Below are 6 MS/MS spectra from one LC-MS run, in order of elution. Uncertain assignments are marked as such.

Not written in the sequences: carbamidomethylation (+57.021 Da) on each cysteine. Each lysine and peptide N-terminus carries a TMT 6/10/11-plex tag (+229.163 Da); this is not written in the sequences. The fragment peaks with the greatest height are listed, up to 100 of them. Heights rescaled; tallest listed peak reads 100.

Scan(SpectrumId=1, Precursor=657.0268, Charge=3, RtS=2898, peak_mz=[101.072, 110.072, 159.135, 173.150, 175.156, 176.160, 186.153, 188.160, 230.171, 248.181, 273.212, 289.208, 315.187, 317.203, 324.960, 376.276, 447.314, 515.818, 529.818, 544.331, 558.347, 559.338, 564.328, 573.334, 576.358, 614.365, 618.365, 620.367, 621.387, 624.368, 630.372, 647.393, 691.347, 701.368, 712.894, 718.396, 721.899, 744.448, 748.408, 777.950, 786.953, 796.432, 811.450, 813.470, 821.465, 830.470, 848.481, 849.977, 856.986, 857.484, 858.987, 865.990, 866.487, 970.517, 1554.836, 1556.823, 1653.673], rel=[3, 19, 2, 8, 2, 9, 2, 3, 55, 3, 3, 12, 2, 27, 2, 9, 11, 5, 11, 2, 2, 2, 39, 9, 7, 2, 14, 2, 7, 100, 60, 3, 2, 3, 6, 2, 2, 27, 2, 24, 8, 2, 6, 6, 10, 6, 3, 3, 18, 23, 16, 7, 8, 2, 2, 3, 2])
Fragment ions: 376.276 (y1), 447.314 (y2), 576.358 (y3), 647.393 (y4), 744.448 (y5), 317.203 (b1), 701.368 (b5), 529.818 (b6^2+), 558.347 (y3-H2O), 630.372 (y4-NH3), 813.470 (y6-H3PO4), 621.387 (y8-H3PO4^2+), 777.950 (y11-H3PO4^2+), 564.328 (b7-H3PO4^2+), 712.894 (b10-H3PO4^2+), 748.408 (b11-H3PO4^2+), 289.208 (a1), 624.368 (prec-H3PO4^3+), 230.171 (cleaved tag)
Best candidate: SPSEAKS(+79.97)PAEAK
Match confidence: 0.99
Formula: C74[13C]12H145N17[15N]3O29P | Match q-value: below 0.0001 | Protein's organism: Mus musculus | Order taken from the database: P2-A5

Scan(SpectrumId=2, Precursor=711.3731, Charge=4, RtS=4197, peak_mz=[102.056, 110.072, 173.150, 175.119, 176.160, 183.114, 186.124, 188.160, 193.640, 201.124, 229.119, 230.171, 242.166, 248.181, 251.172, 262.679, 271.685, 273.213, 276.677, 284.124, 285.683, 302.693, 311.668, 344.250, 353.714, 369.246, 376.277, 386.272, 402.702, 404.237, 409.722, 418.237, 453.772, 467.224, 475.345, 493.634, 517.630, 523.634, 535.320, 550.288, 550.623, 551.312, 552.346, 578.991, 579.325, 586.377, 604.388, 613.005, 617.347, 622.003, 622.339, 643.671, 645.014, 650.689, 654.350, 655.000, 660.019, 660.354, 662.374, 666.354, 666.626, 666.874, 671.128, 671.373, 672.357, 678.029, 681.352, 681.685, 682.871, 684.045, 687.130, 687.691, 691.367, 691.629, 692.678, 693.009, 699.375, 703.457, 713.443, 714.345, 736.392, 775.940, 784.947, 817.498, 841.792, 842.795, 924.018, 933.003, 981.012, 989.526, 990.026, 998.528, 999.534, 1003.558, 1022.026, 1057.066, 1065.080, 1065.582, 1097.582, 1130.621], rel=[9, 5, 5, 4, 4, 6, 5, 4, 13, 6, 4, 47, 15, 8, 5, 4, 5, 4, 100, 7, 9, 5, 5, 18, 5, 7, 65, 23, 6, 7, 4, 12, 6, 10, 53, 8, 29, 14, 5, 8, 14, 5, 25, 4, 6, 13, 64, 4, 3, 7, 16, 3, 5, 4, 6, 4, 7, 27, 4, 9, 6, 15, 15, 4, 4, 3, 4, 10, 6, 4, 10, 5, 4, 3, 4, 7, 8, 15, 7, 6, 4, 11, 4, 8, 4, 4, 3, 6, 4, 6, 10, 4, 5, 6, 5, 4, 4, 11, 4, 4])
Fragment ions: 376.277 (y1), 475.345 (y2), 604.388 (y3), 703.457 (y4), 817.498 (y5), 699.375 (y15^3+), 386.272 (b1), 193.640 (b1^2+), 242.166 (b2^2+), 402.702 (b5^2+), 467.224 (b6^2+), 550.288 (b11^3+), 586.377 (y3-H2O), 1130.621 (y8-CH4SO), 552.346 (b3-H3PO4), 276.677 (b3-H3PO4^2+), 353.714 (b5-H3PO4^2+), 418.237 (b6-H3PO4^2+), 775.940 (b11-H3PO4^2+), 201.124 (internal EV-CO), 229.119 (internal EV), 284.124 (internal PGE), 617.347 (internal SKGD), 102.056 (immonium E), 230.171 (cleaved tag), 550.623 (b11^3+ iso1)
Best candidate: RPS(+79.97)PGEVSKGDTM(+15.99)ENVEVK
Match confidence: 0.99
Formula: C109[13C]12H204N28[15N]3O42PS | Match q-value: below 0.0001 | Protein's organism: Mus musculus | Order taken from the database: S3-P4, V7-D11, T12-E14

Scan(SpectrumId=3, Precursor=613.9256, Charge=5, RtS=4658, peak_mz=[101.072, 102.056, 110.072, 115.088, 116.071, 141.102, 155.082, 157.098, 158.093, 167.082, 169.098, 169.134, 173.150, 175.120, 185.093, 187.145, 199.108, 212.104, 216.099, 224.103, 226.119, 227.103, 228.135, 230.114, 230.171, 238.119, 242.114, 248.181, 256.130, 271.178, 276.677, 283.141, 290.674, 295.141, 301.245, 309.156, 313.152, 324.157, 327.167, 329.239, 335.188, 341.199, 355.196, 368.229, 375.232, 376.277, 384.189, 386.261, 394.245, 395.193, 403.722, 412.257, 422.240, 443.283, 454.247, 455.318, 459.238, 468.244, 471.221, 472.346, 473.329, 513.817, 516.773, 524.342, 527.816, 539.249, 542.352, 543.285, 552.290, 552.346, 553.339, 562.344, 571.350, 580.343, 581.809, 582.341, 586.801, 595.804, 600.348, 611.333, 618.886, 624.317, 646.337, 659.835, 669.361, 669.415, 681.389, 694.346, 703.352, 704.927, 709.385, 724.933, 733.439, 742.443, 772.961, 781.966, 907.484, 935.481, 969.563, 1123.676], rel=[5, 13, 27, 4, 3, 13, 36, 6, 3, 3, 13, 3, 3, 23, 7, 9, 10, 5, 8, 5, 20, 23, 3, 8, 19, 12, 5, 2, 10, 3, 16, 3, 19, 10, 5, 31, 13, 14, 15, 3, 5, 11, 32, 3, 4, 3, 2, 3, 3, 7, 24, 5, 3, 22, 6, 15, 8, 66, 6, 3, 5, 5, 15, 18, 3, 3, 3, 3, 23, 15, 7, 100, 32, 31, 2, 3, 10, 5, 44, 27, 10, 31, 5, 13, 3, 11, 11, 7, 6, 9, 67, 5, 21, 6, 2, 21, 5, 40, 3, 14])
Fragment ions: 175.120 (y1), 600.348 (y5), 611.333 (y8^2+), 329.239 (b1), 443.283 (b2), 580.343 (b3), 290.674 (b3^2+), 709.385 (b4), 355.196 (b4^2+), 403.722 (b5^2+), 935.481 (b6), 468.244 (b6^2+), 516.773 (b7^2+), 552.290 (b8^2+), 595.804 (b9^2+), 624.317 (b10^2+), 659.835 (b11^2+), 703.352 (b12^2+), 158.093 (y1-NH3), 271.178 (y2-NH3), 582.341 (y5-H2O), 335.188 (y6-H3PO4^2+), 513.817 (y7-H3PO4^2+), 1123.676 (y8-H3PO4), 562.344 (y8-H3PO4^2+), 618.886 (y9-H3PO4^2+), 669.415 (y10-H3PO4^2+), 704.927 (y11-H3PO4^2+), 733.439 (y12-H3PO4^2+), 781.966 (y13-H3PO4^2+), 459.238 (b6-H2O^2+), 543.285 (b8-H2O^2+), 586.801 (b9-H2O^2+), 694.346 (b12-H2O^2+), 301.245 (a1), 552.346 (a3), 681.389 (a4), 907.484 (a6), 141.102 (internal PA-CO), 155.082 (internal PG), 157.098 (internal SP-CO), 167.082 (internal SP-H2O), 169.098 (internal PA), 185.093 (internal SP), 199.108 (internal EP-CO), 212.104 (internal GAT-H2O), 216.099 (internal SQ), 224.103 (internal SPG-H2O), 226.119 (internal PGA), 227.103 (internal EP), 230.114 (internal GAT), 238.119 (internal PAS-H2O), 242.114 (internal SPG), 256.130 (internal PAS), 295.141 (internal PSQ-H2O), 313.152 (internal PSQ), 324.157 (internal PEP), 327.167 (internal PGAT), 384.189 (internal PASGA), 395.193 (internal PEPA), 455.318 (internal PK), 471.221 (internal PASGAS), 539.249 (internal PEPASG), 101.072 (immonium Q), 102.056 (immonium E), 110.072 (immonium H), 230.171 (cleaved tag)
Best candidate: VNHEPEPASGASPGATIPKS(+79.97)PSQLR
Match confidence: 0.99
Formula: C124[13C]8H216N35[15N]2O44P | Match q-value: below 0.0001 | Protein's organism: Mus musculus | Order taken from the database: P13-I17, P18-S20, P21-L24

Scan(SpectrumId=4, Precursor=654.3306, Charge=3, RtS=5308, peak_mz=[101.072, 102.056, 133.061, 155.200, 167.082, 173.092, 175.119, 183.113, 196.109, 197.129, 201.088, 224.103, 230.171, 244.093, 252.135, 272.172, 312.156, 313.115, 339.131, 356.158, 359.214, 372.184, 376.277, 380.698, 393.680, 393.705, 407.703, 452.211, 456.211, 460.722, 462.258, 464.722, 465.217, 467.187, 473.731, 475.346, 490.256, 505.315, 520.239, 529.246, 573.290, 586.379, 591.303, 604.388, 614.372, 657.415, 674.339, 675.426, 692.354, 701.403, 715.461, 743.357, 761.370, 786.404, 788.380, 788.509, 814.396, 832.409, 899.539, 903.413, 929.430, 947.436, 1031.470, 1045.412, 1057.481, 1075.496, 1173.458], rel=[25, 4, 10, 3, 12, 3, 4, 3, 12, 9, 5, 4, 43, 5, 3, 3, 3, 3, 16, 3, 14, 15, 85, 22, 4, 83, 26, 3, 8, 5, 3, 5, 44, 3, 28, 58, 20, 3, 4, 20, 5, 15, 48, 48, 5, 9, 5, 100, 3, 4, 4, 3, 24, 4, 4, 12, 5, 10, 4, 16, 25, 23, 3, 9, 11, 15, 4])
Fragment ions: 376.277 (y1), 475.346 (y2), 604.388 (y3), 675.426 (y4), 788.509 (y5), 359.214 (b1), 490.256 (b2), 591.303 (b3), 692.354 (b4), 1045.412 (b7), 586.379 (y3-H2O), 657.415 (y4-H2O), 899.539 (y6-NH3), 573.290 (b3-H2O), 674.339 (b4-H2O), 761.370 (b5-H3PO4), 832.409 (b6-H3PO4), 947.436 (b7-H3PO4), 1075.496 (b8-H3PO4), 462.258 (a2), 173.092 (internal AE-CO), 201.088 (internal AE), 244.093 (internal DQ), 101.072 (immonium Q), 102.056 (immonium E), 230.171 (cleaved tag)
Best candidate: EMTTS(+79.97)ADQIAEVK
Match confidence: 0.95
Formula: C74[13C]8H140N17[15N]2O31PS | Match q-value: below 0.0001 | Protein's organism: Mus musculus | Order taken from the database: S5-D7

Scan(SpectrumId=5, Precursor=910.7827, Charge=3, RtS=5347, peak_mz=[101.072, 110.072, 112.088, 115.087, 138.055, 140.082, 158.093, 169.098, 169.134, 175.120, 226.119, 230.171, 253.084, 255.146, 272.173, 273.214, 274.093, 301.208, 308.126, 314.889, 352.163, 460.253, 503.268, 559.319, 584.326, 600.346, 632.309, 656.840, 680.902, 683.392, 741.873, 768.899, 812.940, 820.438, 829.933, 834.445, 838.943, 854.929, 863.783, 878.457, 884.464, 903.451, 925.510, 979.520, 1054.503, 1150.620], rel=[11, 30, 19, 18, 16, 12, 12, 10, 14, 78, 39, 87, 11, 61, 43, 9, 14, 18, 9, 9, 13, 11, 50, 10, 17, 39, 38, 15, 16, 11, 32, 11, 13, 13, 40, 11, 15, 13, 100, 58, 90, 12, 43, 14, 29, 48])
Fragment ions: 175.120 (y1), 272.173 (y2), 600.346 (y6), 925.510 (y9), 1150.620 (y11), 301.208 (b1), 503.268 (b3), 632.309 (b4), 656.840 (b10^2+), 158.093 (y1-NH3), 255.146 (y2-NH3), 1054.503 (b8-NH3), 741.873 (b12-H3PO4^2+), 273.214 (a1), 226.119 (internal PQ), 101.072 (immonium Q), 112.088 (immonium R-NH3), 230.171 (cleaved tag)
Best candidate: ASDEPDRALQTS(+79.97)PQPVEGTGLPR
Match confidence: 0.80
Lower-ranked matches: ASDEPDRALQT(+79.97)SPQPVEGTGLPR, 0.05
Localization is not certain.
Protein's organism: Mus musculus

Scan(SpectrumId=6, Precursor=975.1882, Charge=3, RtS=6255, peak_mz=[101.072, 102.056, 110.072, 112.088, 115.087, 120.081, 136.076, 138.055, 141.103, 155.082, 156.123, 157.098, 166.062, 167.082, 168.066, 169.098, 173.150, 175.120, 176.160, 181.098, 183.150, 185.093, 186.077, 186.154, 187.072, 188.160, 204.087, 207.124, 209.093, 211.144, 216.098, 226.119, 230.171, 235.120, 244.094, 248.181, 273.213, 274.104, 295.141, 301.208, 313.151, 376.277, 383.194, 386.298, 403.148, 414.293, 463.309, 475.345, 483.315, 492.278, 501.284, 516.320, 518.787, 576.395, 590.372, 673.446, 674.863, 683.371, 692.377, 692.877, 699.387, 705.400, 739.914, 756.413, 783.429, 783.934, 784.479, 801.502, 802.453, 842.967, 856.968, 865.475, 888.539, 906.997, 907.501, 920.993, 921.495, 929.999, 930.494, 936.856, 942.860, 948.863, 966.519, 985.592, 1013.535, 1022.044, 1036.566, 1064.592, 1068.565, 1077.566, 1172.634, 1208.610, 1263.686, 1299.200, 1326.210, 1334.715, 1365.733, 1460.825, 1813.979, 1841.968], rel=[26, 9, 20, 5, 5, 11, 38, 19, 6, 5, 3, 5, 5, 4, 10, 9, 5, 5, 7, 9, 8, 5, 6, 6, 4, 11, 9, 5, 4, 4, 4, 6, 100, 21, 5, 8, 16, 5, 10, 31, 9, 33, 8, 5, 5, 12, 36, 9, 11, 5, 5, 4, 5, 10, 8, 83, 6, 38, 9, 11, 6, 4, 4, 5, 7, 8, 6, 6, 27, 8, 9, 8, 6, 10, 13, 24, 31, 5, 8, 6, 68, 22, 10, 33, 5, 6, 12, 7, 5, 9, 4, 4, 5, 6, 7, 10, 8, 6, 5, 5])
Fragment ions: 376.277 (y1), 463.309 (y2), 576.395 (y3), 673.446 (y4), 801.502 (y5), 888.539 (y6), 985.592 (y7), 1460.825 (y11), 301.208 (b1), 414.293 (b2), 784.479 (y5-NH3), 483.315 (b3-H3PO4), 699.387 (b5-H3PO4), 756.413 (b6-H3PO4), 492.278 (b8-H3PO4^2+), 1365.733 (b12-H3PO4), 683.371 (b12-H3PO4^2+), 739.914 (b13-H3PO4^2+), 783.429 (b14-H3PO4^2+), 856.968 (b15-H3PO4^2+), 920.993 (b16-H3PO4^2+), 273.213 (a1), 386.298 (a2), 274.104 (internal SEG), 295.141 (internal QPS-H2O), 313.151 (internal QPS), 383.194 (internal PAVD), 101.072 (immonium Q), 102.056 (immonium E), 112.088 (immonium R-NH3), 120.081 (immonium F), 230.171 (cleaved tag), 783.934 (b14-H3PO4^2+ iso1), 921.495 (b16-H3PO4^2+ iso1)
Best candidate: AIS(+79.97)SEGARPAVDLSFQPSQPLSK
Match confidence: 0.70
Lower-ranked matches: AISS(+79.97)EGARPAVDLSFQPSQPLSK, 0.25
Localization is not certain.
Protein's organism: Mus musculus

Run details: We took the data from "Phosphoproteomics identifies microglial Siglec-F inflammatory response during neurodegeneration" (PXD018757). Sample from Mus musculus. Sample conditions: method: TMT labelled, phosphopeptide enrichment, LC-MS/MS. enzyme=trypsin. Fragmentation: HCD.